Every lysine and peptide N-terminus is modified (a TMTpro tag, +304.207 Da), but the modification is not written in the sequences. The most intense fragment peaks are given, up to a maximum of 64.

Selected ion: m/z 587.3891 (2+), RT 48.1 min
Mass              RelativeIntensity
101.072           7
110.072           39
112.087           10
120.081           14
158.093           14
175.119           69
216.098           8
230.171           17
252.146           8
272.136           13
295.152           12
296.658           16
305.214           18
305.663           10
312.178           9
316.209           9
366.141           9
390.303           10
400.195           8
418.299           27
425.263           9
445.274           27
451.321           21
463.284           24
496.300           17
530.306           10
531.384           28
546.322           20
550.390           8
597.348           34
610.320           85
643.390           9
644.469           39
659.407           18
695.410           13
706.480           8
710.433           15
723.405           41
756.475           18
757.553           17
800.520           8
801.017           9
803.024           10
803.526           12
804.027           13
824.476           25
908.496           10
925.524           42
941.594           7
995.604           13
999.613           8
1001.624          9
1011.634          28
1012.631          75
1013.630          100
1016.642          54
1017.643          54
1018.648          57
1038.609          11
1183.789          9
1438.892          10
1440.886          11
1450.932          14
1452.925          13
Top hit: LLLLQNR, very strong
PTMs: only the fixed ones
Chemical formula: C47[13C]7H97N13[15N]2O13
Mass error: +6.0 ppm
Share of listed intensity explained: 21%
Bonds covered: 5 of 6
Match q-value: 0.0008
Source protein: Zinc finger MYM-type protein 5 (Zmym5, Q3U2E2)
Measured neutral mass: 1172.764 Da
Peak annotations: 175.119 is y1, 530.306 is y4, 643.390 is y5, 756.475 is y6, 418.299 is b1, 531.384 is b2, 644.469 is b3, 757.553 is b4, 158.093 is y1-NH3, 272.136 is y2-NH3, 400.195 is y3-NH3, 390.303 is a1, 101.072 is Q immonium, 112.087 is R-NH3 immonium, 305.214 is tag ion
Another precursor seems to contribute: GTM[+15.9949]ILTNLTALHR [z=3] - 312.178 is y2, 425.263 is y3, 463.284 is b2, 496.300 is y4, 597.348 is y5, 610.320 is b3, 710.433 is y6, 723.405 is b4, 824.476 is y7, 925.524 is y8, 1038.609 is y9

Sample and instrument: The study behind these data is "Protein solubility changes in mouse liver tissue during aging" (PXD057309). The sample was taken from Mus musculus. Experimental condition: run type: fraction series; material: liver; fraction: 15. Digestion protease: trypsin. The instrument was Orbitrap Exploris 480, and the fragmentation method was HCD.